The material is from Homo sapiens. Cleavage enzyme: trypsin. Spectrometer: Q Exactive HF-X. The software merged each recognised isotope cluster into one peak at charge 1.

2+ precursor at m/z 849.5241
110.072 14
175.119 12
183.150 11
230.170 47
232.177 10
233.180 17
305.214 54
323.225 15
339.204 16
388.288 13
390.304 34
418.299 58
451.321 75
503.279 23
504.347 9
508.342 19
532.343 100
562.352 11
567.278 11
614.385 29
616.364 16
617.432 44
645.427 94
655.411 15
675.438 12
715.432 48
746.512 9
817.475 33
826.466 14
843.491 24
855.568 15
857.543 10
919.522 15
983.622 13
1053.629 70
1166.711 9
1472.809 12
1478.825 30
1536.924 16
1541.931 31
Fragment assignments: y1 at 451.321, y2 at 614.385, y3 at 715.432, y4 at 843.491, y6 at 1053.629, b1 at 418.299, b3 at 645.427, b5 at 855.568, b6 at 983.622, y4-NH3 at 826.466, a1 at 390.304, a3 at 617.432, internal-PLQ at 339.204, tag ion at 305.214
Peptide call: [+304.2071]-LQVPLQTYK[+304.2071]
Chance of being right: 0.99
Mods: a TMTpro tag on the N-terminus and a TMTpro tag on K9
Formula: C67[13C]14H134N14[15N]4O20
Theoretical neutral mass: 1697.0373 Da
Share of listed intensity explained: 53%
Backbone bonds with an ion: 6 of 8
Protein: Popeye domain-containing protein 2 (POPDC2, Q9HBU9)
Protein positions: 119-127
Organism: Homo sapiens